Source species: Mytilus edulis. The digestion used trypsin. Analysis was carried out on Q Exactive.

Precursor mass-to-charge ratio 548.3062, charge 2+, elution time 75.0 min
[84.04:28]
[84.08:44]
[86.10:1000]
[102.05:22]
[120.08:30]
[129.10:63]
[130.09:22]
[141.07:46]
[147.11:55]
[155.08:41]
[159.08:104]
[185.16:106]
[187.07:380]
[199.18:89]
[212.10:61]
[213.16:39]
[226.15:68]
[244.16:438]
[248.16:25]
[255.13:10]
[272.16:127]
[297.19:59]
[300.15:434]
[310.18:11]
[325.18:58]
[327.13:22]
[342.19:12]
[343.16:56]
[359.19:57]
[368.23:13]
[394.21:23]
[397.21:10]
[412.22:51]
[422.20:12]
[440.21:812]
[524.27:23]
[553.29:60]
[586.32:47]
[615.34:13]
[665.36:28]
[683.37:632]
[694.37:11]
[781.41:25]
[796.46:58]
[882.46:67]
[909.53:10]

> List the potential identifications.
GEIIPGGLDPK
Confidence in the match: firm

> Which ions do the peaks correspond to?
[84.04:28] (Imm-E-H2O)
[84.08:44] (Imm-K-NH3)
[86.10:1000] (Imm-L/I)
[102.05:22] (Imm-E)
[120.08:30] (unknown)
[129.10:63] (y1-H2O)
[130.09:22] (y1-NH3)
[141.07:46] (unknown)
[147.11:55] (y1)
[155.08:41] (PG internal)
[159.08:104] (a2)
[185.16:106] (unknown)
[187.07:380] (b2)
[199.18:89] (unknown)
[212.10:61] (PGG internal)
[213.16:39] (unknown)
[226.15:68] (y2-H2O)
[244.16:438] (y2)
[248.16:25] (unknown)
[255.13:10] (unknown)
[272.16:127] (a3)
[297.19:59] (unknown)
[300.15:434] (b3)
[310.18:11] (unknown)
[325.18:58] (IPGG internal)
[327.13:22] (unknown)
[342.19:12] (y7(2+))
[343.16:56] (GGLD internal)
[359.19:57] (y3)
[368.23:13] (unknown)
[394.21:23] (unknown)
[397.21:10] (unknown)
[412.22:51] (unknown)
[422.20:12] (unknown)
[440.21:812] (PGGLD internal)
[524.27:23] (unknown)
[553.29:60] (unknown)
[586.32:47] (y6)
[615.34:13] (unknown)
[665.36:28] (y7-H2O)
[683.37:632] (y7)
[694.37:11] (unknown)
[781.41:25] (unknown)
[796.46:58] (y8)
[882.46:67] (unknown)
[909.53:10] (y9)

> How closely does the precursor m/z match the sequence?
theoretical_mz=548.3059; error=+0.6 ppm.

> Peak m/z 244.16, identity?
Peak at m/z 244.16, assigned y2: the last 2 residues (PK), charge 1+.

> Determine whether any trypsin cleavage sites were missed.
No missed sites.

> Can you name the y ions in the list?
y1, y2, y3, y6, y7, y8 and y9.